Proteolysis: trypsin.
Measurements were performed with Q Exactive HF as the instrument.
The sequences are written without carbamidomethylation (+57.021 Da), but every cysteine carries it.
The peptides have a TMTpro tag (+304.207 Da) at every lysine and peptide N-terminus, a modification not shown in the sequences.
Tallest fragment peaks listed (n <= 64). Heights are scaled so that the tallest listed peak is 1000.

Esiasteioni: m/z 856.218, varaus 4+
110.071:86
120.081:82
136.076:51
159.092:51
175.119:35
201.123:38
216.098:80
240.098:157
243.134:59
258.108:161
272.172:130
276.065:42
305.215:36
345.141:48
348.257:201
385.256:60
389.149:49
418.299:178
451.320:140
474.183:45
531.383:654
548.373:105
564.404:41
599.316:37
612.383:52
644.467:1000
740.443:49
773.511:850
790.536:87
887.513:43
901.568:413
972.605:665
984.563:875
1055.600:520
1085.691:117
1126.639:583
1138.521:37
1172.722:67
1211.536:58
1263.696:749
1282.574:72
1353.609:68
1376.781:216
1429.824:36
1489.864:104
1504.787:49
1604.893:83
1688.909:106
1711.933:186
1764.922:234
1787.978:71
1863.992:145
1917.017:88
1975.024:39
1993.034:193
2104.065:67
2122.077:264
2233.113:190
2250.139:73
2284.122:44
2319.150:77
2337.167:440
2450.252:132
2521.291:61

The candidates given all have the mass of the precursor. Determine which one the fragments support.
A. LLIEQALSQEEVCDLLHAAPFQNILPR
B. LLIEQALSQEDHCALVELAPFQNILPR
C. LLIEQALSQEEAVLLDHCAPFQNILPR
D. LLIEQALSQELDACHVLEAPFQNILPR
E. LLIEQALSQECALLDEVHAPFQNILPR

A
The b and y ion matches total 30 for A, 23 for B, 24 for C, 24 for D and 23 for E.

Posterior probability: 0.99
Assigned peaks: y1 = 175.119; y2 = 272.172; y3 = 385.256; y5 = 612.383; y6 = 740.443; y7 = 887.513; y8 = 984.563; y9 = 1055.600; y10 = 1126.639; y11 = 1263.696; y12 = 1376.781; y13 = 1489.864; y14 = 1604.893; y15 = 1764.922; y16 = 1863.992; y17 = 1993.034; y18 = 2122.077; y19 = 2250.139; y20 = 2337.167; y21 = 2450.252; y22 = 2521.291; b1 = 418.299; b2 = 531.383; b3 = 644.467; b4 = 773.511; b5 = 901.568; b6 = 972.605; b7 = 1085.691; b8 = 1172.722; b10 = 1429.824; y17-H2O = 1975.024; y18-H2O = 2104.065; y19-NH3 = 2233.113; y20-H2O = 2319.150; LS internal = 201.123; SQ internal = 216.098; EQ-H2O internal = 240.098; IE internal = 243.134; EQ internal = 258.108; CD internal = 276.065; SQE internal = 345.141; EVC internal = 389.149; SQEE internal = 474.183; H immonium = 110.071; F immonium = 120.081; tag ion = 305.215